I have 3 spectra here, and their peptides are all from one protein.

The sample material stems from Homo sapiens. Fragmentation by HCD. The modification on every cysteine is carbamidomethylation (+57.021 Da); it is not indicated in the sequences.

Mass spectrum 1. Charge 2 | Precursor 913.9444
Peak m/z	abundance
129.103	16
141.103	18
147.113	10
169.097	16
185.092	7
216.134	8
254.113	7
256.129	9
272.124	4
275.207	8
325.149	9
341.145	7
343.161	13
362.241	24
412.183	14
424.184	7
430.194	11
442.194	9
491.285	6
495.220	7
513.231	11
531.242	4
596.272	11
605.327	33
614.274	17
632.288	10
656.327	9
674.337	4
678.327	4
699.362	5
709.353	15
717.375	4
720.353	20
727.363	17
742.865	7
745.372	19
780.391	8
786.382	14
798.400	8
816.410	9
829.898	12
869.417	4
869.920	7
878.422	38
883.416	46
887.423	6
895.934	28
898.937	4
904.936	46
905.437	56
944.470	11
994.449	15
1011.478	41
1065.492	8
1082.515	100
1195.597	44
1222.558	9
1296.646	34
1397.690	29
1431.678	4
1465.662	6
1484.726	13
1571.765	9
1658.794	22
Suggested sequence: APSSSTTLAQYDNESKK, 99%
Ions assigned: 147.113 y1; 275.207 y2; 362.241 y3; 491.285 y4; 605.327 y5; 720.353 y6; 883.416 y7; 1011.478 y8; 1082.515 y9; 1195.597 y10; 1296.646 y11; 1397.690 y12; 1484.726 y13; 742.865 y13²⁺; 1571.765 y14; 786.382 y14²⁺; 1658.794 y15; 829.898 y15²⁺; 878.422 y16²⁺; 169.097 b2; 256.129 b3; 343.161 b4; 430.194 b5; 531.242 b6; 632.288 b7; 745.372 b8; 816.410 b9; 944.470 b10; 1222.558 b12; 129.103 y1-H2O; 994.449 y8-NH3; 1065.492 y9-NH3; 869.417 y16-H2O²⁺; 869.920 y16-NH3²⁺; 325.149 b4-H2O; 412.183 b5-H2O; 513.231 b6-H2O; 614.274 b7-H2O; 727.363 b8-H2O; 798.400 b9-H2O; 141.103 a2; 717.375 a8; 904.936 precursor-H2O²⁺; 905.437 precursor-NH3²⁺; 185.092 internal PS; 216.134 internal SK; 254.113 internal PSS-H2O; 272.124 internal PSS

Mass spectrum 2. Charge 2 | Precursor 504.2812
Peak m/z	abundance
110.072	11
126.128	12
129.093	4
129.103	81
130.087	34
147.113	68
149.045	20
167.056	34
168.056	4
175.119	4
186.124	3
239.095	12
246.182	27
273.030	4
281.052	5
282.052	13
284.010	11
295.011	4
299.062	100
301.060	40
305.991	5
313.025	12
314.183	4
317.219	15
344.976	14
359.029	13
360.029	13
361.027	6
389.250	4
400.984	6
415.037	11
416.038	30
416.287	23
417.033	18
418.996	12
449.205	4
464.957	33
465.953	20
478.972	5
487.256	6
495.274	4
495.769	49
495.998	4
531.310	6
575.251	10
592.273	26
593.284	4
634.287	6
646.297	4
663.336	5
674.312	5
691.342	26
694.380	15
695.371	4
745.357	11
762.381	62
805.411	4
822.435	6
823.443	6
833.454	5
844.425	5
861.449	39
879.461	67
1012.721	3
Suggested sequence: KGQYDVAVK, 99%
Ions assigned: 147.113 y1; 246.182 y2; 317.219 y3; 416.287 y4; 531.310 y5; 694.380 y6; 822.435 y7; 879.461 y8; 186.124 b2; 314.183 b3; 592.273 b5; 691.342 b6; 762.381 b7; 861.449 b8; 129.103 y1-H2O; 130.087 y1-NH3; 805.411 y7-NH3; 575.251 b5-NH3; 674.312 b6-NH3; 745.357 b7-NH3; 844.425 b8-NH3; 833.454 a8; 495.274 precursor-H2O²⁺; 495.769 precursor-NH3²⁺; 449.205 internal YDVA; 823.443 y7+i

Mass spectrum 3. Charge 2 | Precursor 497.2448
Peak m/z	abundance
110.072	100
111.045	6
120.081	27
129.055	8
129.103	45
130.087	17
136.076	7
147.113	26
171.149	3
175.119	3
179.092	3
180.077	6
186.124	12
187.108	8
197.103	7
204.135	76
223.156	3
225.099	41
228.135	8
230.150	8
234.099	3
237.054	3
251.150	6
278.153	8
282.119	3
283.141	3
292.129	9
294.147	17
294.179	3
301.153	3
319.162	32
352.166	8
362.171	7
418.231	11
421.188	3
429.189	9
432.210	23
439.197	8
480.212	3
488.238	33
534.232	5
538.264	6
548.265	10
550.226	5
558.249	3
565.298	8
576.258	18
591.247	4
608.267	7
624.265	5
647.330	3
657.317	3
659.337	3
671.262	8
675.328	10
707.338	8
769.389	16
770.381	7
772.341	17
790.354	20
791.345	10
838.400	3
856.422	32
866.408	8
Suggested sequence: HSGFFVDGK, 99%
Ions assigned: 147.113 y1; 204.135 y2; 319.162 y3; 418.231 y4; 565.298 y5; 769.389 y7; 856.422 y8; 225.099 b2; 282.119 b3; 429.189 b4; 576.258 b5; 675.328 b6; 790.354 b7; 129.103 y1-H2O; 130.087 y1-NH3; 186.124 y2-H2O; 187.108 y2-NH3; 301.153 y3-H2O; 558.249 b5-H2O; 657.317 b6-H2O; 772.341 b7-H2O; 197.103 a2; 548.265 a5; 647.330 a6; 488.238 precursor-H2O²⁺; 292.129 internal SGF; 352.166 internal GFF; 362.171 internal FVD; 439.197 internal SGFF; 110.072 Imm-H; 120.081 Imm-F

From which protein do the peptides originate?
Cytoplasmic tyrosine-protein kinase BMX (BMX, P51813).

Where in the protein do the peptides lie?
HSGFFVDGK (121-129), APSSSTTLAQYDNESKK (184-200), KGQYDVAVK (437-445).

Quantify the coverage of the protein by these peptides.
5% coverage, from 35 of 675 residues.